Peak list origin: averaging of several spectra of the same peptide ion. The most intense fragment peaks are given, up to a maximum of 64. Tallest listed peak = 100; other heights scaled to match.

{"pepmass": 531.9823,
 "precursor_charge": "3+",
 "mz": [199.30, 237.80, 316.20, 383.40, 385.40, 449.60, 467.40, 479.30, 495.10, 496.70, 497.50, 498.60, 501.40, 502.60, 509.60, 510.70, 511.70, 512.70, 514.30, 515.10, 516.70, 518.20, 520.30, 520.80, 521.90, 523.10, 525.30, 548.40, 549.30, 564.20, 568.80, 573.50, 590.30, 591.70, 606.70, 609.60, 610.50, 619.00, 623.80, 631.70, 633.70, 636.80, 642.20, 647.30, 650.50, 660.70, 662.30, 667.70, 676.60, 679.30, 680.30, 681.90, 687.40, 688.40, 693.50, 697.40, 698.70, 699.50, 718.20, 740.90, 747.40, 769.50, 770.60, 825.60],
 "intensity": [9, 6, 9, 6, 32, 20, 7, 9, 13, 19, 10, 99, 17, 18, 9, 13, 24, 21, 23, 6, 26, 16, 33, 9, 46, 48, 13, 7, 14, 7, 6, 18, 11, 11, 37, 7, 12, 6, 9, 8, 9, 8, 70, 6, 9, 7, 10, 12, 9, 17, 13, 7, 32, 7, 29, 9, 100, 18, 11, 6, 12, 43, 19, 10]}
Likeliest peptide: TPLANISKPVVQAQK (99%)
Modified residues: none | Chemical formula: C71H124N20O21 | Calculated mass: 1592.9250 Da | Share of listed intensity explained: 47% | Bond coverage: 11 of 14 | Source protein: Protein app1 (app1, Q9P7E8) | Residues: 179-193 | Taxon: Schizosaccharomyces pombe | Order not fixed by the main ion series: P9-V10, Q12-A13, Q14-K15
Fragment matches: {"698.70": "y13++", "498.60": "y14+++", "642.20": "y12++", "769.50": "y7", "606.70": "y11++", "385.40": "y7++", "511.70": "b10++", "449.60": "y8++", "770.60": "y7 13C", "573.50": "y5", "549.30": "y10++", "610.50": "b6", "747.40": "y14++", "825.60": "b8", "697.40": "b7", "479.30": "b5-H2O", "199.30": "b2", "660.70": "b13++", "237.80": "y4++", "383.40": "b4"}

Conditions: Taxonomy: Schizosaccharomyces pombe. Ions fragmented via CID. The fragment scans are low resolution (about ±0.5 m/z).